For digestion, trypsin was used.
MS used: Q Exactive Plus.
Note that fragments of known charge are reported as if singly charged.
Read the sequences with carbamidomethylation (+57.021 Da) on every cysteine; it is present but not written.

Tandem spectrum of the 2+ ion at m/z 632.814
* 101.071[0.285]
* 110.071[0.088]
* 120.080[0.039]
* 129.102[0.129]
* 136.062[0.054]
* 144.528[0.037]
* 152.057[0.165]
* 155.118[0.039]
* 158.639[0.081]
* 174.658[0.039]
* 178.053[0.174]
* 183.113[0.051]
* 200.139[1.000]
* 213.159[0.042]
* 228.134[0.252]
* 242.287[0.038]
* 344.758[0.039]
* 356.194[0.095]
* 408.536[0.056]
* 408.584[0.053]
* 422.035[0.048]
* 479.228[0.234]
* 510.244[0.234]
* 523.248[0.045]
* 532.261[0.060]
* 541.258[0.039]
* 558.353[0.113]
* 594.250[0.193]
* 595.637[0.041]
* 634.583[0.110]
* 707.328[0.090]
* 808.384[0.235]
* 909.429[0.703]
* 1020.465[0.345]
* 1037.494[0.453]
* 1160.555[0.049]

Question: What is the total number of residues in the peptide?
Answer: 11 residues.

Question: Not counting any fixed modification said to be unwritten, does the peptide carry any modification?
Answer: The answer is no.

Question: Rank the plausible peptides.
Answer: NLQTTLDSMNK - 99%

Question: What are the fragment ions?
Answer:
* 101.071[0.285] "imm. Q"
* 110.071[0.088] "?"
* 120.080[0.039] "?"
* 129.102[0.129] "y1-H2O"
* 136.062[0.054] "?"
* 144.528[0.037] "?"
* 152.057[0.165] "?"
* 155.118[0.039] "?"
* 158.639[0.081] "?"
* 174.658[0.039] "?"
* 178.053[0.174] "?"
* 183.113[0.051] "?"
* 200.139[1.000] "a2"
* 213.159[0.042] "?"
* 228.134[0.252] "b2"
* 242.287[0.038] "?"
* 344.758[0.039] "?"
* 356.194[0.095] "b3"
* 408.536[0.056] "?"
* 408.584[0.053] "?"
* 422.035[0.048] "?"
* 479.228[0.234] "y4"
* 510.244[0.234] "y9-H2O(2+)"
* 523.248[0.045] "?"
* 532.261[0.060] "?"
* 541.258[0.039] "b5-NH3"
* 558.353[0.113] "?"
* 594.250[0.193] "y5"
* 595.637[0.041] "?"
* 634.583[0.110] "?"
* 707.328[0.090] "y6"
* 808.384[0.235] "y7"
* 909.429[0.703] "y8"
* 1020.465[0.345] "y9-NH3"
* 1037.494[0.453] "y9"
* 1160.555[0.049] "?"

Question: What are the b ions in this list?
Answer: b2 and b3.

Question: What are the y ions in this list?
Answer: y4, y5, y6, y7, y8 and y9.

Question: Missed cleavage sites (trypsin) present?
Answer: None.